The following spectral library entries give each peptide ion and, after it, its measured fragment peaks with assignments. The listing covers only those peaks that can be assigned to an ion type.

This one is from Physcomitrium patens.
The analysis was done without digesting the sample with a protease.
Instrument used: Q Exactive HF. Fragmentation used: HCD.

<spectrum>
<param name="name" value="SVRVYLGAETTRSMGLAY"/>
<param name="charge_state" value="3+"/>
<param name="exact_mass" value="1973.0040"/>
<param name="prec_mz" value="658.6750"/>
<productMz>171.113 182.081 185.129 242.150 253.119 343.209 605.341 652.671 667.365 710.881 718.424 775.447 776.401 795.909 796.405 804.912 846.483 852.448 861.454 887.967 896.972 898.445 975.525 999.492 1128.535</productMz>
<relInt>114 4978 170 123 2335 103 180 246 439 306 245 431 697 218 254 4821 546 369 8671 333 9999 269 458 524 206</relInt>
<annotation>"internal LG" "y1" "internal LA" "internal LGA" "y2" "b3" "b5" "prec-H2O 3+" "b12 2+" "b13 2+" "b6" "b7" "b14 2+" "b15-H2O 2+" "b15-NH3 2+" "b15 2+" "b8" "b16-H2O 2+" "b16 2+" "b17-H2O 2+" "b17 2+" "y8" "b9" "y9" "y10"</annotation>
</spectrum>
Certainty: 99%

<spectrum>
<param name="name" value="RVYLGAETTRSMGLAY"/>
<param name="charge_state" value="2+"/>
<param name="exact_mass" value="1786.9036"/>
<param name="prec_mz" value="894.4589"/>
<productMz>253.118 405.213 574.314 617.831 703.350 759.893 768.400 789.427 795.408 803.923 885.456 885.949 890.473 999.493 1256.595 1405.688 1406.692 1532.743 1631.808</productMz>
<relInt>599 593 1153 527 917 522 553 956 435 1830 2246 9999 506 820 796 654 663 564 904</relInt>
<annotation>"y2" "y4-H2O" "b10 2+" "b11 2+" "b13-NH3 2+" "b14-NH3 2+" "b14 2+" "b7" "b15-NH3 2+" "b15 2+" "prec-H2O 2+" "prec-NH3 2+" "b8" "y9" "y12" "b13-NH3" "b13-NH3 isotope" "y14" "y15"</annotation>
</spectrum>
Certainty: 99%

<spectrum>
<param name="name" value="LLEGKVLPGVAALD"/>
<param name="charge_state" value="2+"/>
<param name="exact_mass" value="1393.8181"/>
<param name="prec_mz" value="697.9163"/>
<productMz>155.081 157.133 185.128 199.180 227.175 247.128 254.150 256.165 318.166 325.187 356.218 389.203 396.224 398.276 482.795 503.819 509.309 539.338 541.335 574.857 622.394 640.404 642.346 753.487 907.562 964.582 1006.629 1039.617 1077.667 1148.704 1168.658</productMz>
<relInt>825 908 1950 3493 3225 4538 1404 914 608 1595 839 680 1881 608 902 6313 1637 9999 781 1316 861 2491 4946 6122 2278 731 4062 735 3103 8290 1273</relInt>
<annotation>"internal PG" "internal AL-CO" "internal AL" "a2" "b2" "y2" "internal PGV" "internal AAL" "y3" "internal PGVA" "b3" "y4" "internal PGVAA" "internal GKVL" "y10-H2O 2+" "b10 2+" "internal PGVAAL" "b11 2+" "b5" "b12 2+" "b6-H2O" "b6" "y7" "b7" "b9" "y10-H2O" "b10" "y11" "b11" "b12" "y12"</annotation>
</spectrum>
Certainty: 99%